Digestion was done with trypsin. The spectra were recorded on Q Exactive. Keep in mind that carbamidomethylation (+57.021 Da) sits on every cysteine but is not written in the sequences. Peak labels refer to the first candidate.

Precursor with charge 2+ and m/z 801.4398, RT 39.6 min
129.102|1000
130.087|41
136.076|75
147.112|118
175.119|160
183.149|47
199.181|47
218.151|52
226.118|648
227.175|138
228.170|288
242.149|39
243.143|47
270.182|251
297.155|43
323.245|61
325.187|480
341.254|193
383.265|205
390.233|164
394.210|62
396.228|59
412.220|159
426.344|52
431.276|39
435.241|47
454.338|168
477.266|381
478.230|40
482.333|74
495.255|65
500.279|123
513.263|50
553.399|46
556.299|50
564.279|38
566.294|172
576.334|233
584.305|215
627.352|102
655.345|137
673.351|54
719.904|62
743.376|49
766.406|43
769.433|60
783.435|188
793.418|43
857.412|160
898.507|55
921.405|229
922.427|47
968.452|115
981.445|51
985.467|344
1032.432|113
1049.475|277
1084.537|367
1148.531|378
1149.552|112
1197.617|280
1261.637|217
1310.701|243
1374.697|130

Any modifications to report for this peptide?
Yes. Mods: oxidation on M11.

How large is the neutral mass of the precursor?
Mass (neutral) 1600.865 Da, computed as (m/z − 1.00728) × 2.

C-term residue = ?
The residue is arginine (R).

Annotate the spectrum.
175.119 is y1 +R; 435.241 is y3 +M[+15.9949]I; 564.279 is y4 +E; 921.405 is y7 +NQD; 1049.475 is y8 +Q; 1148.531 is y9 +V; 1261.637 is y10 +L; 1374.697 is y11 +L; 228.170 is b2 +VK; 341.254 is b3 +L; 454.338 is b4 +L; 553.399 is b5 +V; 500.279 is y4-CH4SO; 857.412 is y7-CH4SO; 985.467 is y8-CH4SO; 1032.432 is y8-NH3; 1084.537 is y9-CH4SO; 1197.617 is y10-CH4SO; 1310.701 is y11-CH4SO; 743.376 is y12-NH3 2+; 323.245 is b3-H2O; 426.344 is a4; 769.433 is p-CH4SO 2+

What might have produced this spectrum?
VKLLVQNQDEM[+15.9949]IR
Confidence in the match: 99%

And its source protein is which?
ADP/ATP translocase (DPMN_023716, A0A9D4RBM8), residues 38 to 50.

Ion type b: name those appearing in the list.
b2, b3, b4 and b5.

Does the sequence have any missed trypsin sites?
The missed-cleavage count is 1, with no cut after K2.